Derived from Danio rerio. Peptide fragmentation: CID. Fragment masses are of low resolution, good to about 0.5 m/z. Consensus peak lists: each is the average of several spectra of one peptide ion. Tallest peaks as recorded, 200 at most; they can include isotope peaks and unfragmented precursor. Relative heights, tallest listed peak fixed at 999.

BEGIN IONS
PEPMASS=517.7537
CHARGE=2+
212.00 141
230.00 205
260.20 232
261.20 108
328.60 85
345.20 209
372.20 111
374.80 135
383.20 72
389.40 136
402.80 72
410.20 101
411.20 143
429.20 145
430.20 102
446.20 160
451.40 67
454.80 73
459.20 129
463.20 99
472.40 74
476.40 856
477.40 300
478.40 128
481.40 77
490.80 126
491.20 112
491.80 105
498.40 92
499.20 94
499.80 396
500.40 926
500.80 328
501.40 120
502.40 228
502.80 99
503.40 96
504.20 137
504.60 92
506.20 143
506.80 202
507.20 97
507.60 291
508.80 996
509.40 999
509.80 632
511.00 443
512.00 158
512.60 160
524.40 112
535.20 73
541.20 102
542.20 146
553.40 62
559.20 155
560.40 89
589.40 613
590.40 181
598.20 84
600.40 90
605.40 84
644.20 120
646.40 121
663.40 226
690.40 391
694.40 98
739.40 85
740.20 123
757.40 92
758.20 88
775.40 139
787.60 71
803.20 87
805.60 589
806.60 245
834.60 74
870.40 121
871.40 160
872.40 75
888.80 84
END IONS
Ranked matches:
#1 DNDTLSEIK, 0.99
Marked peaks: 260.20 [y2+]; 389.40 [y3+]; 476.40 [y4+]; 589.40 [y5+]; 690.40 [y6+]; 805.60 [y7+]; 345.20 [b3+]; 446.20 [b4+]; 559.20 [b5+]; 646.40 [b6+]; 775.40 [b7+]; 787.60 [y7-H2O+]; 451.40 [y8-H2O++]; 429.20 [b4-NH3+]; 870.40 [b8-H2O+]; 871.40 [b8-NH3+]; 508.80 [parent-H2O++]; 477.40 [y4+ iso1]; 590.40 [y5+ iso1]; 806.60 [y7+ iso1]; 872.40 [b8-NH3+ iso1]